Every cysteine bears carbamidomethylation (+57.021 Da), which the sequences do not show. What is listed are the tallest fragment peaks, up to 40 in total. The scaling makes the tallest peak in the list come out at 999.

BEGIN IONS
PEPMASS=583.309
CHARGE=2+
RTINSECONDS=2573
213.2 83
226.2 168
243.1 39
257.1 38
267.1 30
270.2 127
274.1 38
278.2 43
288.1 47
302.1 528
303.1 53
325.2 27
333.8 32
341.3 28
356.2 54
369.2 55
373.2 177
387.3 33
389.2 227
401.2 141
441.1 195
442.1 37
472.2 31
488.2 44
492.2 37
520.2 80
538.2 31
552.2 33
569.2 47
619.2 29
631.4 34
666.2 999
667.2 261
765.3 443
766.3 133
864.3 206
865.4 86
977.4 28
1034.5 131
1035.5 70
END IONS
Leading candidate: MGLVVPQYMK - firm
Mods: none; Molecular formula: C53H88N12O13S2; Bonds covered: 8 of 9; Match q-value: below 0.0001; Protein: Glycine betaine-binding protein OpuAC (opuAC, P46922); Position in protein: 274-283; Residues the ladder does not order: M9-K10
Ion assignments:
- 278.2: y2
- 441.1: y3
- 569.2: y4
- 666.2: y5
- 333.8: y5++
- 765.3: y6
- 864.3: y7
- 977.4: y8
- 1034.5: y9
- 302.1: b3
- 401.2: b4
- 552.2: y4-NH3
- 274.1: a3
- 373.2: a4
- 472.2: a5
- 442.1: y3 M+1
- 667.2: y5 M+1
- 766.3: y6 M+1
- 865.4: y7 M+1
- 1035.5: y9 M+1

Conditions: The sample was sourced from Bacillus subtilis subsp. subtilis NCIB 3610 = ATCC 6051 = DSM 10. Experimental condition: strain: NCIB 3610; material: pellicle biofilm cells; time: 28 h. Cleaved with trypsin. Note that fragmentation was by HCD. Low-resolution MS/MS; allow 0.5 m/z on fragment masses.